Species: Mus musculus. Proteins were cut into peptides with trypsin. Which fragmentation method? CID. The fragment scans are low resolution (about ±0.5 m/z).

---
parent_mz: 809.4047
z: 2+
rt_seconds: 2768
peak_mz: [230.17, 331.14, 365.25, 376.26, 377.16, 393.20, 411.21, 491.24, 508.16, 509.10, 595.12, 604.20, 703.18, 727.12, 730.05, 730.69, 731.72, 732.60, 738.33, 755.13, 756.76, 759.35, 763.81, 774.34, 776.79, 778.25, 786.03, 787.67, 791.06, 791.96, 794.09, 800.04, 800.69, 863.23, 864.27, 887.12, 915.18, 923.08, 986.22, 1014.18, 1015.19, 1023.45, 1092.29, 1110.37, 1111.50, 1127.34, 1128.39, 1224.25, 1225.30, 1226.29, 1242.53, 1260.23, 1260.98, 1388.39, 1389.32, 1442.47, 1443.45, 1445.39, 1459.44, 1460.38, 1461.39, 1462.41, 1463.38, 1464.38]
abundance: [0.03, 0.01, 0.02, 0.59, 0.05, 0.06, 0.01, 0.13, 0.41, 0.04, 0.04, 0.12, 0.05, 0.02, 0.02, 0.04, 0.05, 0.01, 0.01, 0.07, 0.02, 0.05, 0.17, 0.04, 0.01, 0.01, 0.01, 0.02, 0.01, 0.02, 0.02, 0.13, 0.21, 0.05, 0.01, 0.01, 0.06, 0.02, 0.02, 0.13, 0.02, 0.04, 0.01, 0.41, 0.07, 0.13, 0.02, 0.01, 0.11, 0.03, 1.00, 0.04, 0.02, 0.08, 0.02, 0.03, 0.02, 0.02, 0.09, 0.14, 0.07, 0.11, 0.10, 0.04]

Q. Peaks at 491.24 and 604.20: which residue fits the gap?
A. Measured gap 112.96 versus residue mass 113.08: a match to leucine or isoleucine (L/I).

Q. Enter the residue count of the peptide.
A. Number of residues: 9.

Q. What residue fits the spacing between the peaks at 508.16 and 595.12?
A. The gap equals 86.96 and corresponds to serine (S), which has a residue mass of 87.03.

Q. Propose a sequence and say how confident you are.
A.
  (+229.16)-YDSC(+57.02)C(+57.02)VIDK(+229.16), 99%

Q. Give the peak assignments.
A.
mz,ion
1242.53,b8
376.26,y1
508.16,b2
1110.37,y7
491.24,y2
1127.34,b7
800.04,p-H2O++
1014.18,b6
604.20,y3
1225.30,y8
755.13,b4
1111.50,y7 isotope
915.18,b5
393.20,b1
863.23,y5
703.18,y4
377.16,y1 isotope
595.12,b3
509.10,b2 isotope
1023.45,y6
1226.29,y8 isotope
1015.19,b6 isotope
986.22,a6
1128.39,b7 isotope
727.12,a4
864.27,y5 isotope

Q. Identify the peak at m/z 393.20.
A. You are looking at b1 at m/z 393.20, which corresponds to the first residue (Y), charge 1+.

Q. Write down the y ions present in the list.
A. y1, y2, y3, y4, y5, y6, y7 and y8.